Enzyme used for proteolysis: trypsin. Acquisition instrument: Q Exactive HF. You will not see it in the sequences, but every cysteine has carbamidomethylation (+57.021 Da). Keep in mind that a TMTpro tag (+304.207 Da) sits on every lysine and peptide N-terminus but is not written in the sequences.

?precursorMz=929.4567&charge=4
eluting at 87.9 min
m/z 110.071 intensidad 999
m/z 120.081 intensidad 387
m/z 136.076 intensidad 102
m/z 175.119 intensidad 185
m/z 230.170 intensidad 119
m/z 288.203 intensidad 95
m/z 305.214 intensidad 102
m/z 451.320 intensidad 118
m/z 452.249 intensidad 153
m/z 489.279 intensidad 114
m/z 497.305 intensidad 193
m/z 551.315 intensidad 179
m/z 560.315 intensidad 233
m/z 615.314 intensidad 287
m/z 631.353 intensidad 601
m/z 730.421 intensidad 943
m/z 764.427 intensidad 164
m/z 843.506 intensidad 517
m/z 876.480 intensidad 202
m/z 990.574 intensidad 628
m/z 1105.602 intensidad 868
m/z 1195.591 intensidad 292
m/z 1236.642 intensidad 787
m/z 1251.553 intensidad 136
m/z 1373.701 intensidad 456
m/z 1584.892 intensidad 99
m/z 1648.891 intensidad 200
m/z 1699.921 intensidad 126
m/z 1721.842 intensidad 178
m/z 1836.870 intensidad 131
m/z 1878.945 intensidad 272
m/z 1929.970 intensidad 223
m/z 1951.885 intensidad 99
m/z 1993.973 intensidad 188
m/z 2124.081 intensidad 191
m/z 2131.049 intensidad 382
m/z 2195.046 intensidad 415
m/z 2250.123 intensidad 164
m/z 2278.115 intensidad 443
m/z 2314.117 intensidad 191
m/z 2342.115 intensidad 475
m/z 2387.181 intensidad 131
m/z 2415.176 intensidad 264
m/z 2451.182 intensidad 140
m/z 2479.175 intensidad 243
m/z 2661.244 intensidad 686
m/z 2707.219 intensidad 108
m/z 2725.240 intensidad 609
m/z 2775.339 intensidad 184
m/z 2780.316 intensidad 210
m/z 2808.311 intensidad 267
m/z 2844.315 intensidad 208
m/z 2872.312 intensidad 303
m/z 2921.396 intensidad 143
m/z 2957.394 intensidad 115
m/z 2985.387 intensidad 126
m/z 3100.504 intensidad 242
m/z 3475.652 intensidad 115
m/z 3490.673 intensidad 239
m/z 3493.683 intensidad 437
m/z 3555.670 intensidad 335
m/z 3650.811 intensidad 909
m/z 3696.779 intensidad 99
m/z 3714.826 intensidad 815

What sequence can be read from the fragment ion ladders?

A precursor at m/z 929.4567 with charge 4+ means a neutral mass of 3713.798 Da.

y series, read from the C-terminus, starting from water plus a proton (19.018):
y1 175.119: +156.101 = R
y2 288.203: +113.084 = L/I
y4 489.279: +201.076 = a gap that fits N + S (order open)
y5 560.315: +71.036 = A
y6 631.353: +71.038 = A
y7 730.421: +99.068 = V
y8 843.506: +113.085 = L/I
y9 990.574: +147.068 = F
y10 1105.602: +115.028 = D
y11 1236.642: +131.040 = M
y12 1373.701: +137.059 = H
y(n) 1721.842: +348.141 = residues left unassigned
y(n) 1836.870: +115.028 = D
y(n) 1951.885: +115.015 = D
y(n) 2775.339: +823.454 = residues left unassigned
y(n) 3100.504: +325.165 = residues left unassigned
Gap between the last y ion and the whole peptide (MH+): 614.30 = a gap that fits M(+15.99) + Y, after taking off the terminal +304.21 (order open)

b ions in order from the N-terminus, measured from a proton (1.007):
b1 452.249: +451.242 = M(+15.99) with the terminal +304.21
b2 615.314: +163.065 = Y
b(n) 1648.891: +1033.577 = residues left unassigned
b(n) 1878.945: +230.054 = a mass that would fit D + D
b(n) 1993.973: +115.028 = D
b(n) 2195.046: +201.073 = a gap that fits N + S (order open)
b(n) 2342.115: +147.069 = F
b(n) 2479.175: +137.060 = H
b(n) 2725.240: +246.065 = a gap that fits D + M (order open)
b(n) 2872.312: +147.072 = F
b(n) 2985.387: +113.075 = L/I

From b 1648.891, y 2775.339 and the neutral mass: 708.42 = residues left unassigned
From b 1648.891, y 1951.885 and the neutral mass: 115.04 = D

From these steps alone: M(ox)Y<325.165><708.42>DDD<201.073>FHMDFLVAA<201.076>LR. Mass does not tell L from I, so L stands for either.

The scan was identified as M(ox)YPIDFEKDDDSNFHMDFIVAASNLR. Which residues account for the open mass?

Gap 325.165 -> PID (325.164)
Gap 708.42 -> FEK(tmtpro) (708.413)
Gap 201.073 -> SN (201.075)
Gap 201.076 -> SN (201.075)
The whole peptide comes to 3713.799 Da, against 3713.798 measured.

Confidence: 99%
Labelled peaks:
m/z 175.119: y1
m/z 288.203: y2
m/z 489.279: y4
m/z 560.315: y5
m/z 631.353: y6
m/z 730.421: y7
m/z 843.506: y8
m/z 990.574: y9
m/z 1105.602: y10
m/z 1236.642: y11
m/z 1373.701: y12
m/z 1721.842: y15
m/z 1836.870: y16
m/z 1951.885: y17
m/z 2775.339: y21
m/z 3100.504: y24
m/z 452.249: b1
m/z 615.314: b2
m/z 1648.891: b8
m/z 1878.945: b10
m/z 1993.973: b11
m/z 2195.046: b13
m/z 2342.115: b14
m/z 2479.175: b15
m/z 2725.240: b17
m/z 2872.312: b18
m/z 2985.387: b19
m/z 551.315: b2-64
m/z 876.480: b5-64
m/z 1584.892: b8-64
m/z 1699.921: b9-64
m/z 1929.970: b11-64
m/z 2131.049: b13-64
m/z 2278.115: b14-64
m/z 2415.176: b15-64
m/z 2661.244: b17-64
m/z 2707.219: b17-18
m/z 2808.311: b18-64
m/z 2921.396: b19-64
m/z 2314.117: a14
m/z 2451.182: a15
m/z 2844.315: a18
m/z 2957.394: a19
m/z 3714.826: p
m/z 110.071: Imm-H
m/z 120.081: Imm-F
m/z 136.076: Imm-Y
m/z 305.214: cleaved tag